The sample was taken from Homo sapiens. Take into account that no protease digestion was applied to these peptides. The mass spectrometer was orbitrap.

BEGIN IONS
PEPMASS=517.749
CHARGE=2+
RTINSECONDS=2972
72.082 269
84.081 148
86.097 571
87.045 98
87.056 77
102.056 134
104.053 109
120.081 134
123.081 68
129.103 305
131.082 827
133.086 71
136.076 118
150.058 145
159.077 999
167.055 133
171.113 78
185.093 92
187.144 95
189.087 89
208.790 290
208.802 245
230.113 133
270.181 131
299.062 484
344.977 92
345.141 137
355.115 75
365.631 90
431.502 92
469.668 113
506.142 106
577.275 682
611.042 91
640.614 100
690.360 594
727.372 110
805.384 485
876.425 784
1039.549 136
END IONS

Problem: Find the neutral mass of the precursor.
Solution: Mass (neutral) 1033.483 Da, computed as (m/z − 1.00728) × 2.

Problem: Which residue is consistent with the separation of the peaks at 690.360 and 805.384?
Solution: Gap: 115.024 | Match: aspartate (D) | Residue mass: 115.027

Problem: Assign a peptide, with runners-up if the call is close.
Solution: SAADIARAEM
Conf.: 99%
Competing matches: nothing close

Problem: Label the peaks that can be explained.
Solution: 86.097 imm(L/I); 102.056 imm(E); 104.053 imm(M); 131.082 a2; 150.058 y1; 159.077 b2; 230.113 b3; 345.141 b4; 577.275 y5; 690.360 y6; 805.384 y7; 876.425 y8

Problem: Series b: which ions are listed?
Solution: b2, b3 and b4.

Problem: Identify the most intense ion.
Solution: The identity of the m/z 159.077 peak is b2: the first 2 residues (SA), charge 1+.

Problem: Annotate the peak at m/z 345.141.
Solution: m/z 345.141 is labelled b4, which refers to the first 4 residues (SAAD), charge 1+.

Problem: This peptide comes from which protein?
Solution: Laminin subunit beta-1 (LAMB1, P07942), residues 1564 to 1573.